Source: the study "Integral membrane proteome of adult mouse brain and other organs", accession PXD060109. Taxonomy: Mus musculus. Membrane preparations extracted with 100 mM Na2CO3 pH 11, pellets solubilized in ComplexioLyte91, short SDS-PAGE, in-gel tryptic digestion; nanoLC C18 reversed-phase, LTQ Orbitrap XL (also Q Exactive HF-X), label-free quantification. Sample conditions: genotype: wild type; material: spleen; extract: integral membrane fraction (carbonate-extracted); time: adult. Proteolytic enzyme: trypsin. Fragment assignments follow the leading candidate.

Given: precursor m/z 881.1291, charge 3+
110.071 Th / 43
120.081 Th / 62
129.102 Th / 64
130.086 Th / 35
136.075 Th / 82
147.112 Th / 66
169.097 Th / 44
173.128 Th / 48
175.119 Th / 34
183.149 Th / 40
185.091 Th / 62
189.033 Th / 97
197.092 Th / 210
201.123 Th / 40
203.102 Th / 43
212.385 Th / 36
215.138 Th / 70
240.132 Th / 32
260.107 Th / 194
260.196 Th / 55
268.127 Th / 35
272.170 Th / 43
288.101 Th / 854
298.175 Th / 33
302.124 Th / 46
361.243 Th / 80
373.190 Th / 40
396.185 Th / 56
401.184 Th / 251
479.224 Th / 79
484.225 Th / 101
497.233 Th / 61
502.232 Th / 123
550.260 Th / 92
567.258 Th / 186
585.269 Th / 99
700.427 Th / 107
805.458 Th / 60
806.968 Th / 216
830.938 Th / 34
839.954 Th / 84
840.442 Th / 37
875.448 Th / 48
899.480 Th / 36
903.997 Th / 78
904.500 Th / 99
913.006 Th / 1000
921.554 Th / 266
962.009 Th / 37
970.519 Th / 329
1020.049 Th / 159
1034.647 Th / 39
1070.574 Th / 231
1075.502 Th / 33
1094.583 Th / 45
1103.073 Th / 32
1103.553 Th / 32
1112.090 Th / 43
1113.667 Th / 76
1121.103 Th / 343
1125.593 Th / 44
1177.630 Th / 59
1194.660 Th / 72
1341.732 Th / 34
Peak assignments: 147.112: y1, 260.196: y2, 361.243: y3, 700.427: y6, 1113.667: y9, 806.968: y14 2+, 913.006: y16 2+, 970.519: y17 2+, 1020.049: y18 2+, 1070.574: y19 2+, 1121.103: y20 2+, 1177.630: y21 2+, 189.033: b1, 288.101: b2, 401.184: b3, 502.232: b4, 129.102: y1-H2O, 130.086: y1-NH3, 903.997: y16-H2O 2+, 904.500: y16-NH3 2+, 962.009: y17-NH3 2+, 1112.090: y20-H2O 2+, 484.225: b4-H2O, 585.269: b5-H2O, 260.107: a2, 373.190: a3, 875.448: p-NH3 3+, 173.128: internal TV-CO, 185.091: internal TT-H2O, 201.123: internal TV, 203.102: internal TT, 215.138: internal LT
Best hit: (+27.99)-C(+57.02)VLTTVDPDTGIIDRKEPLETLK
Posterior probability: 90%
Modified residues: formylation on the N-terminus and carbamidomethylation on C1 | Calculated mass: 2640.3680 Da | Mass error: -1.0 ppm | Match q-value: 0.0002 | Protein: Mitochondrial amidoxime reducing component 2 (Mtarc2, Q922Q1) | Taxon: Mus musculus | Order not shown by the fragments: P8-D9, T10-D14, R15-E17, P18-E20